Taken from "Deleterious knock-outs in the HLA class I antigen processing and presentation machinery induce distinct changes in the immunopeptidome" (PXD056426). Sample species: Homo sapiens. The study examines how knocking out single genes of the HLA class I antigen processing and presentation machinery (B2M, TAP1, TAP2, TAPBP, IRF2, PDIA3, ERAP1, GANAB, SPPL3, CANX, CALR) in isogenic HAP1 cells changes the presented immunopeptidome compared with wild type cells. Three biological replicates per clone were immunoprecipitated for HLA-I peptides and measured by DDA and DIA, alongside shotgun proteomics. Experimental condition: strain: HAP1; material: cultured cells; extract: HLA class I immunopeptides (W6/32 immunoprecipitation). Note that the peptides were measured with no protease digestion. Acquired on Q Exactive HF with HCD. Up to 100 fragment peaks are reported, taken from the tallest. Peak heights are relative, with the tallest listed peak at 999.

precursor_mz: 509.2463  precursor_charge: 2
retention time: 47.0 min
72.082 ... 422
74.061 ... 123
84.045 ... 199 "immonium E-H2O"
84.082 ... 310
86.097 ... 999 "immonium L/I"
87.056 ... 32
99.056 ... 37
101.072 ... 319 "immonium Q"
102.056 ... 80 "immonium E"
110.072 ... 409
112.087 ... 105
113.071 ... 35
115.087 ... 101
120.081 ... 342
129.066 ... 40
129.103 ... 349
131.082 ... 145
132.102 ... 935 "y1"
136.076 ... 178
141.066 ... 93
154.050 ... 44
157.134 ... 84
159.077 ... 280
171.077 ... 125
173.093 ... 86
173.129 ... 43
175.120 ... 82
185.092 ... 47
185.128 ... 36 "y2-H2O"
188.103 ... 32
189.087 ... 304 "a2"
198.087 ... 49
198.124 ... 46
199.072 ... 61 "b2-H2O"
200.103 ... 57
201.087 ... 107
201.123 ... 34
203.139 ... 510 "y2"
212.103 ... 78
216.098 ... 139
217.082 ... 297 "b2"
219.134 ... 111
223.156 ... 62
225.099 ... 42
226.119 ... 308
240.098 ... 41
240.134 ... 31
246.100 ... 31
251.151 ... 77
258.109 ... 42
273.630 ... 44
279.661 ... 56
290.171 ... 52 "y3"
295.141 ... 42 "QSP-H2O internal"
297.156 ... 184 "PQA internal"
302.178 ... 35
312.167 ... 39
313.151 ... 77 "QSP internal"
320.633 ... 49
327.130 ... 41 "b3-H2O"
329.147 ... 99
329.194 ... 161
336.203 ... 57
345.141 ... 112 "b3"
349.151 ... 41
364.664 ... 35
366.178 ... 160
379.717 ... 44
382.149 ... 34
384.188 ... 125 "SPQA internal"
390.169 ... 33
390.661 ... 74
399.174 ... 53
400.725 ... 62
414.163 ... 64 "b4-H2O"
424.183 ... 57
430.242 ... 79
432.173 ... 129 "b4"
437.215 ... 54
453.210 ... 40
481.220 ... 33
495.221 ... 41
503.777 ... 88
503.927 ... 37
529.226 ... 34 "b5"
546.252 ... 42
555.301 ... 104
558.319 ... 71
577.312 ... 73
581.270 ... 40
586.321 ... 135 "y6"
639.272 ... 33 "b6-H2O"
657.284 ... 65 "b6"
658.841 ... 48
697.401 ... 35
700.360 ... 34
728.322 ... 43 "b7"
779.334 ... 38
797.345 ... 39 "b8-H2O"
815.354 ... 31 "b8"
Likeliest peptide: SEQSPQASAL [0.99]
Molecular formula: C41H68N12O18
Calculated monoisotopic mass: 1016.4775 Da
Error: +0.6 ppm
Share of listed intensity explained: 42%
Bond coverage: 8 of 9
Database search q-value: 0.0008
Protein: Fanconi anemia group D2 protein (FANCD2, Q9BXW9)
Taxon: Homo sapiens
Order taken from the database: S1-E2